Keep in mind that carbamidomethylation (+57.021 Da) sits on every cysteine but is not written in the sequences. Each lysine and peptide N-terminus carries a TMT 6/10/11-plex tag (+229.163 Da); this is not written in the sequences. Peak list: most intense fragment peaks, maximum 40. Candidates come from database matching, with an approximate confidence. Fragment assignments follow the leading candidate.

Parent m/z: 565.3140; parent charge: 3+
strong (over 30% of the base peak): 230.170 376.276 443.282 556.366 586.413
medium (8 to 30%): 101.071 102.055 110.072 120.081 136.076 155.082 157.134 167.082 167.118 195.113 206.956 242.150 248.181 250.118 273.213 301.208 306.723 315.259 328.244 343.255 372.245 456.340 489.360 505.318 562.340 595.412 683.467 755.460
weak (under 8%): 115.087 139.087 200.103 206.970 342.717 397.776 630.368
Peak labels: {"y1": 376.276, "y2": 489.360, "y3": 586.413, "y4": 683.467, "immonium Y": 136.076, "intact tag": 230.170}
Best hit: Y[+79.9663]T[+79.9663]KPPLK (almost certain, 99%)
Modifications: phosphorylation on Y1 and phosphorylation on T2
Calculated monoisotopic mass: 1692.9225 Da
Cleavages seen: 4 of 6
Observed mass: 1692.920 Da

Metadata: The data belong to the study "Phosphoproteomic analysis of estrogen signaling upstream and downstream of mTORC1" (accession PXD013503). The sample originates from Homo sapiens. Sample conditions: strain: MCF-7; material: cells; mixed conditions: estrogen; estrogen plus rapamycin. Data acquired on Q Exactive.